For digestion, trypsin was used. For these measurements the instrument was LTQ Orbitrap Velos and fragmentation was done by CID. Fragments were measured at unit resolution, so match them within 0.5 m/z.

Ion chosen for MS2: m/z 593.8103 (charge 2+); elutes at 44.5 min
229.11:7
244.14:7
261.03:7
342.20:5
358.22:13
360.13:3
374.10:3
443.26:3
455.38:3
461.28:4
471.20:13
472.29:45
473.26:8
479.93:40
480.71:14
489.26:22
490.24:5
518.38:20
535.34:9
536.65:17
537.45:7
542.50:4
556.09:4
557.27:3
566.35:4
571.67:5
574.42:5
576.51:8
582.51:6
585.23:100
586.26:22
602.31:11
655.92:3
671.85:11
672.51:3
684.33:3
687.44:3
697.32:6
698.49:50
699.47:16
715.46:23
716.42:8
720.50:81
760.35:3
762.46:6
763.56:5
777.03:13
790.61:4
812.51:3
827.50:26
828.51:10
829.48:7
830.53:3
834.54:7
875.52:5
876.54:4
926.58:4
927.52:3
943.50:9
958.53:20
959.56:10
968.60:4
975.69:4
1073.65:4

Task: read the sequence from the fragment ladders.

Precursor m/z 593.8103, charge 2+, neutral mass 1185.606 Da.

With water plus a proton (19.018) as the starting point, the y ladder from the C-terminus reads:
y2 244.14: +225.12 = a mass that would fit K/Q + P
y3 358.22: +114.08 = N
y4 472.29: +114.07 = N
y6 698.49: +226.20 = a mass that would fit E + P, or L/I + L/I
y7 827.50: +129.01 = E
y8 958.53: +131.03 = M
y9 1073.65: +115.12 = D
From the last y ion up to MH+: 112.96 = L/I

b ladder, starting at 1.007 for a proton, read from the N-terminus:
b2 229.11: +228.10 = a mass that would fit D + L/I, or E + V, or M + P, or N + N
b3 360.13: +131.02 = M
b4 489.26: +129.13 = E
b5 602.31: +113.05 = L/I
b6 715.46: +113.15 = L/I
b7 829.48: +114.02 = N
b8 943.50: +114.02 = N
Last b ion to whole peptide (MH+, less water): 225.10 = a mass that would fit K/Q + P

The steps fix LDMELLNN(225.12 Da), where a mass stands for residues that they leave open. I and L are not distinguished.

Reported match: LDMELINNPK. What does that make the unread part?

225.12 = PK (calculated 225.148)
The peptide's calculated mass is 1185.606 Da.

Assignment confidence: 99%
Peak assignments: y6 at 698.49; y4 at 472.29; y8++ at 479.93; y7 at 827.50; b6 at 715.46; b4 at 489.26; y8 at 958.53; y6 13C at 699.47; y3 at 358.22; b4-H2O at 471.20; b5 at 602.31; y7 13C at 828.51; y8 13C at 959.56; b8 at 943.50; y4 13C at 473.26; b6 13C at 716.42; b2 at 229.11; y2 at 244.14; b7 at 829.48; b6-H2O at 697.32; b3-H2O at 342.20; b4 13C at 490.24; y9 at 1073.65; a4 at 461.28; b7 13C at 830.53; a6 at 687.44; b3 at 360.13; b7-NH3 at 812.51